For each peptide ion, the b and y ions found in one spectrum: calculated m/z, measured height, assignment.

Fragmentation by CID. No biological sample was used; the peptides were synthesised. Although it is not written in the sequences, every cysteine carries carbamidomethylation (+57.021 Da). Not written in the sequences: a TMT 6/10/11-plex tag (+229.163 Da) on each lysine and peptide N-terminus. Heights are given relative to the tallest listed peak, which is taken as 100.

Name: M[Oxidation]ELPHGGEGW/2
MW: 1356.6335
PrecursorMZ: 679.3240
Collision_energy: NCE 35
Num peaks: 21
205.097 2 y(1)
262.119 8 y(2)
377.206 2 b(1)
391.161 3 y(3)
427.226 21 b(5)++
448.183 3 y(4)
455.736 16 b(6)++
484.247 22 b(7)++
505.204 22 y(5)
506.248 20 b(2)
548.768 100 b(8)++
577.279 75 b(9)++
619.332 57 b(3)
642.263 9 y(6)
716.385 5 b(4)
739.316 44 y(7)
852.400 11 y(8)
853.444 58 b(5)
910.465 7 b(6)
967.487 2 b(7)
981.442 2 y(9)

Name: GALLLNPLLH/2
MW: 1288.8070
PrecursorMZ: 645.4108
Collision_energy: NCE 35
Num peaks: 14
269.161 14 y(2)
358.229 4 b(2)
471.313 6 b(3)
479.298 20 y(4)
584.397 16 b(4)
593.341 4 y(5)
697.481 19 b(5)
706.425 2 y(6)
811.524 100 b(6)
819.509 2 y(7)
908.577 3 b(7)
932.593 3 y(8)
1021.661 44 b(8)
1134.745 90 b(9)

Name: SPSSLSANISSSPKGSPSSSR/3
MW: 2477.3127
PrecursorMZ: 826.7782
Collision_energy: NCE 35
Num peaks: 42
317.202 15 b(1)
349.183 1 y(3)
436.215 1 y(4)
501.287 4 b(3)
517.793 3 y(8)++
533.268 10 y(5)
566.320 23 y(9)++
588.319 10 b(4)
609.836 12 y(10)++
620.300 3 y(6)
653.352 11 y(11)++
677.321 12 y(7)
696.868 18 y(12)++
701.403 11 b(5)
753.410 15 y(13)++
788.435 9 b(6)
810.431 19 y(14)++
845.950 9 y(15)++
859.472 8 b(7)
889.466 18 y(16)++
901.507 12 b(14)++
930.017 6 b(15)++
946.008 8 y(17)++
973.515 38 b(8)
989.524 11 y(18)++
1022.060 2 b(17)++
1033.040 4 y(19)++
1034.579 4 y(8)
1065.576 5 b(18)++
1081.566 100 y(20)++
1086.599 6 b(9)
1109.092 4 b(19)++
1131.632 17 y(9)
1152.608 22 b(20)++
1173.631 3 b(10)
1218.664 7 y(10)
1260.663 4 b(11)
1305.696 5 y(11)
1347.695 4 b(12)
1392.728 9 y(12)
1505.812 2 y(13)
1690.892 1 y(15)

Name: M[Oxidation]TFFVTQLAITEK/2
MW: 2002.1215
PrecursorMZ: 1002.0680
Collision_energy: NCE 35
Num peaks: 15
376.276 50 y(1)
505.318 25 y(2)
606.366 100 y(3)
719.450 50 y(4)
772.390 25 b(4)
790.487 75 y(5)
871.459 50 b(5)
903.571 50 y(6)
972.506 25 b(6)
1031.630 25 y(7)
1132.677 100 y(8)
1213.649 25 b(8)
1231.746 50 y(9)
1284.686 25 b(9)
1378.814 50 y(10)

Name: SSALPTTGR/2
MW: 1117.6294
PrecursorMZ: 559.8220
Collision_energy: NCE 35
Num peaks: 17
175.119 9 y(1)
232.140 2 y(2)
317.202 11 b(1)
333.188 3 y(3)
358.208 1 y(7)++
404.234 10 b(2)
434.236 2 y(4)
475.271 44 b(3)
531.289 40 y(5)
588.355 100 b(4)
644.373 14 y(6)
685.408 2 b(5)
715.410 14 y(7)
786.456 24 b(6)
802.442 30 y(8)
887.504 10 b(7)
944.525 15 b(8)

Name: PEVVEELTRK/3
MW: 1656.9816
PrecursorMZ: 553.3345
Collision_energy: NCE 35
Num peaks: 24
188.642 3 y(1)++
266.692 1 y(2)++
317.216 1 y(3)++
327.223 1 b(1)
373.758 54 y(4)++
376.276 27 y(1)
438.279 100 y(5)++
456.266 26 b(2)
502.801 3 y(6)++
532.377 17 y(2)
555.334 5 b(3)
601.869 29 y(8)++
633.424 3 y(3)
641.864 8 b(9)++
654.402 19 b(4)
666.390 7 y(9)++
746.509 2 y(4)
783.445 40 b(5)
875.551 2 y(5)
912.488 27 b(6)
1004.594 2 y(6)
1025.572 3 b(7)
1103.662 1 y(7)
1126.619 1 b(8)

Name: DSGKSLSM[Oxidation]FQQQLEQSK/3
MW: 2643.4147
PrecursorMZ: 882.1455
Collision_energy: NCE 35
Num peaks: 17
345.197 20 b(1)
376.276 40 y(1)
463.308 60 y(2)
523.816 20 b(6)++
591.366 80 y(3)
720.409 100 y(4)
778.413 80 b(10)++
833.493 100 y(5)
842.442 60 b(11)++
906.472 60 b(12)++
961.552 40 y(6)
963.014 80 b(13)++
1027.535 100 b(14)++
1089.610 40 y(7)
1091.564 60 b(15)++
1135.080 20 b(16)++
1150.620 80 y(16)++

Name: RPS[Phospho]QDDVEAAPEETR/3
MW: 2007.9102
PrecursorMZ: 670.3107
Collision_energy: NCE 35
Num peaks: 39
276.167 16 y(2)
316.156 6 y(5)++
325.665 2 b(3)++
351.674 1 y(6)++
386.271 15 b(1)
387.193 4 y(7)++
389.694 1 b(4)++
405.209 4 y(3)
447.208 26 b(5)++
451.714 4 y(8)++
483.324 4 b(2)
501.249 4 y(9)++
504.721 26 b(6)++
534.252 5 y(4)
554.255 30 b(7)++
558.762 3 y(10)++
616.276 43 y(11)++
618.777 35 b(8)++
631.305 100 y(5)
650.322 55 b(3)
654.295 37 b(9)++
680.305 8 y(12)++
689.814 21 b(10)++
702.342 19 y(6)
738.340 5 b(11)++
763.804 4 y(13)++
773.379 33 y(7)
778.381 2 b(4)
802.861 4 b(12)++
812.330 23 y(14)++
867.383 15 b(13)++
893.408 5 b(5)
902.421 21 y(8)
917.906 13 b(14)++
1001.490 23 y(9)
1008.435 2 b(6)
1107.503 1 b(7)
1116.517 10 y(10)
1231.544 3 y(11)